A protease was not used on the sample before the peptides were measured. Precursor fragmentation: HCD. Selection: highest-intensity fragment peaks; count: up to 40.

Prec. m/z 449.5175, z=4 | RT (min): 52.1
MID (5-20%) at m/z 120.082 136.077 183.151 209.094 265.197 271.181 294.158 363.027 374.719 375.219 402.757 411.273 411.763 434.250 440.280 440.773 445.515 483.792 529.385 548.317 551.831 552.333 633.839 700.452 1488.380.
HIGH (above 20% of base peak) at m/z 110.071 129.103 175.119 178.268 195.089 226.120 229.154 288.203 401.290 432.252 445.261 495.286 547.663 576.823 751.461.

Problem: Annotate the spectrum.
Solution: 110.071 imm H, 120.082 imm F, 175.119 y1, 195.089 b2, 265.197 y4^2+, 271.181 y2-NH3, 288.203 y2, 294.158 b3, 374.719 b7^2+, 401.290 y3, 445.261 p-NH3^4+, 445.515 p-NH3^4+ isotope, 529.385 y4, 548.317 b10^2+, 576.823 b11^2+, 633.839 b12^2+, 700.452 y6, 751.461 y13^2+

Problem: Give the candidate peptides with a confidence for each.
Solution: HGVAQVRFVTGNKILR (confident)

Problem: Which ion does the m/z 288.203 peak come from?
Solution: m/z 288.203 is identified as y2, representing the last 2 residues (LR), charge 1+.

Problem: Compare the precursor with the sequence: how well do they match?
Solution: We calculate m/z 449.5167, so the error is +1.8 ppm.